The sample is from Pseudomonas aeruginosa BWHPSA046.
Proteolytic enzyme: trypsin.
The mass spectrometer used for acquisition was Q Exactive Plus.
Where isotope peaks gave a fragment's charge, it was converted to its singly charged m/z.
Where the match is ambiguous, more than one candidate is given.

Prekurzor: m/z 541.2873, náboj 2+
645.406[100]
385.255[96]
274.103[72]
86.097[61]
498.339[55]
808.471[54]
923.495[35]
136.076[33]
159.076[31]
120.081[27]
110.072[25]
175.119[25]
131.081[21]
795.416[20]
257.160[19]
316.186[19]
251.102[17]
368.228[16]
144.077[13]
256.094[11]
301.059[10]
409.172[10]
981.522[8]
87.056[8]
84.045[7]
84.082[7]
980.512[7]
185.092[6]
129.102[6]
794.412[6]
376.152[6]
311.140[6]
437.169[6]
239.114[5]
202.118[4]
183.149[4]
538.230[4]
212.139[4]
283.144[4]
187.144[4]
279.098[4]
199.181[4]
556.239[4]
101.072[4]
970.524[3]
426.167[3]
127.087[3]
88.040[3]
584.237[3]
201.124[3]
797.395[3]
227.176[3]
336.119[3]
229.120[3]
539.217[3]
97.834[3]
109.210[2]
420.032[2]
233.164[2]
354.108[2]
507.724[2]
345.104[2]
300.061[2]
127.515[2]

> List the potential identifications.
TGDYFIPLR (99%)

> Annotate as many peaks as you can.
86.097 = imm. L/I, 88.040 = imm. D, 120.081 = imm. F, 131.081 = a(2), 136.076 = imm. Y, 159.076 = b(2), 175.119 = y(1), 251.102 = internal-DY-28, 256.094 = b(3)-18, 274.103 = b(3), 279.098 = internal-DY, 283.144 = internal-YF-28, 311.140 = internal-YF, 336.119 = internal-GDY, 368.228 = y(3)-17, 385.255 = y(3), 409.172 = a(4), 426.167 = internal-DYF, 437.169 = b(4), 498.339 = y(4), 556.239 = a(5), 584.237 = b(5), 645.406 = y(5), 808.471 = y(6), 923.495 = y(7), 980.512 = y(8), 981.522 = y(8) M+1